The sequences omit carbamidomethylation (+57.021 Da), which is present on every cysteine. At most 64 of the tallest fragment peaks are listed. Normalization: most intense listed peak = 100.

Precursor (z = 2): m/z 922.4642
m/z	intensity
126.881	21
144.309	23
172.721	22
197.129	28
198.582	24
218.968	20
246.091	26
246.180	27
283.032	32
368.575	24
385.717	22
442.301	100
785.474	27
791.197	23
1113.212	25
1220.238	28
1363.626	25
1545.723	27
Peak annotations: 246.18 [y2 +VK]; 442.30 [y4 +PV]; 785.47 [y7 +TLE]; 246.09 [b2 +MN]
Best hit: MNQQNSQDLTLEPVVK (90%)
Modified residues: none
Calculated mass: 1842.9146 Da
Matched intensity: 34%
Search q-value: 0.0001
Protein match: Heat shock protein 4a (HSPA4, A0A671TS18)
Protein positions: 748-763
Taxon: Sparus aurata
Precursor neutral mass: 1842.914 Da
Residues whose order the peaks leave open: M1-N2, Q3-L9, T10-E12, P13-V14, V15-K16

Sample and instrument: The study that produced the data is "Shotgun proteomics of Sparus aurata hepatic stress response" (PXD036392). Source organism: Sparus aurata. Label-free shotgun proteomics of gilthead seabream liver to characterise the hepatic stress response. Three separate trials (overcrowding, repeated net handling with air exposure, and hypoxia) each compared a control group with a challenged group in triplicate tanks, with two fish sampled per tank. Recorded for this sample: material: liver; trial: overcrowding; time: 54 days. The digestion used trypsin. Instrument | Q Exactive.